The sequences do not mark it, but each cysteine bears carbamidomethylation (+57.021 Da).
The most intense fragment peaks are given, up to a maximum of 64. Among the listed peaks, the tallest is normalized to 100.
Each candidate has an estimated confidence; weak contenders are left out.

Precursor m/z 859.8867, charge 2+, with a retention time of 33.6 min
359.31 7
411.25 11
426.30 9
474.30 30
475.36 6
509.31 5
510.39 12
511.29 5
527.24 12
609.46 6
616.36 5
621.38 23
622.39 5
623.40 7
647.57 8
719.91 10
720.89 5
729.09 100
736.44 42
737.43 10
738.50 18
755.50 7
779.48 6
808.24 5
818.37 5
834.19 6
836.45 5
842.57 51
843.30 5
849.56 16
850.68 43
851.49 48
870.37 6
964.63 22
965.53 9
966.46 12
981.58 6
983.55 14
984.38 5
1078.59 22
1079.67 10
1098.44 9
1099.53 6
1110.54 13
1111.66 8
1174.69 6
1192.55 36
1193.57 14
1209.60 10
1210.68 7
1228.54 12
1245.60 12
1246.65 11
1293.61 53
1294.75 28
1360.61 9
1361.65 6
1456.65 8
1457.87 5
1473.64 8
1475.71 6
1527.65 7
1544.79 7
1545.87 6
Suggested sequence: DFYTNNDLDFDLAR
Confidence: firm, 99%
Chemical formula: C76H107N19O27
Calculated mass: 1717.7584 Da
Precursor error: +0.3 ppm
Explained intensity: 72%
Measured neutral mass: 1717.759 Da
Fragment assignments: 359.31 y3+; 426.30 b3+; 474.30 y4+; 475.36 y4+ 13C; 509.31 b4-H2O+; 527.24 b4+; 621.38 y5+; 622.39 y5+ 13C; 623.40 b5-H2O+; 647.57 y11++; 719.91 y12-H2O++; 729.09 y12++; 736.44 y6+; 755.50 b6+; 849.56 y7+; 850.68 precursor-H2O++; 870.37 b7+; 964.63 y8+; 965.53 y8+ 13C; 966.46 b8-NH3+; 983.55 b8+; 984.38 b8+ 13C; 1078.59 y9+; 1079.67 y9+ 13C; 1098.44 b9+; 1099.53 b9+ 13C; 1174.69 y10-H2O+; 1192.55 y10+; 1193.57 y10+ 13C; 1228.54 b10-NH3+; 1245.60 b10+; 1246.65 b10+ 13C; 1293.61 y11+; 1294.75 y11+ 13C; 1360.61 b11+; 1361.65 b11+ 13C; 1456.65 y12+ or b12-NH3+; 1473.64 b12+; 1527.65 b13-NH3+; 1544.79 b13+; 1545.87 b13+ 13C

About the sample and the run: The sample is from Eubacterium limosum. The sample: strain: ATCC 8486; genome: CP019962.1; material: cells; treatment: gamma-butyrobetaine as growth substrate; dose: 50 mM; medium: defined anaerobic low salt medium. Proteins were proteolysed with trypsin. Acquisition was done on Orbitrap Fusion. Low-resolution MS/MS; allow 0.5 m/z on fragment masses.